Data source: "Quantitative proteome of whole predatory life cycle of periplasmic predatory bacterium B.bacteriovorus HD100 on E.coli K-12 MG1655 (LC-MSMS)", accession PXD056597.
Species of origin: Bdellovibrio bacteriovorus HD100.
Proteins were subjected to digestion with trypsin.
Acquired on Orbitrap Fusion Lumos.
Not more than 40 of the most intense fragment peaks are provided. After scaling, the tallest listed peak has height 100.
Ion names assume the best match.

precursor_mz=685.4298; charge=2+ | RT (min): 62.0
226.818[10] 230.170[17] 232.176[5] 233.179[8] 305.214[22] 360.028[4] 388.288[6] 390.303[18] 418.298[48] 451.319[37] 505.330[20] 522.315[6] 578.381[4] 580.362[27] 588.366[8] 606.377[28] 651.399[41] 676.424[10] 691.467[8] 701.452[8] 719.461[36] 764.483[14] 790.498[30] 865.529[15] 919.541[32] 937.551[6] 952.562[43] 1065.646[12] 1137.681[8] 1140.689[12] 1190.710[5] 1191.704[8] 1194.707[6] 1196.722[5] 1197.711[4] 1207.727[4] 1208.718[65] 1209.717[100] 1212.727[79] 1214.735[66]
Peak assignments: y(1) +K(+304.21) at 451.319, y(2) +E at 580.362, y(3) +A at 651.399, y(4) +L at 764.483, y(5) +T at 865.529, y(6) +S at 952.562, b(1) +(+304.21)-L at 418.298, b(2) +S at 505.330, b(3) +T at 606.377, b(4) +L at 719.461, b(5) +A at 790.498, b(6) +E at 919.541, b(3)-H2O at 588.366, b(4)-H2O at 701.452, a(1) at 390.303, a(3) at 578.381, a(4) at 691.467, precursor-H2O++ at 676.424, tag ion at 305.214
Match: (+304.21)-LSTLAEK(+304.21) 99%
Protein match: Aspartate--tRNA(Asp/Asn) ligase (aspS, Q6MI59)
Neutral mass: 1368.845 Da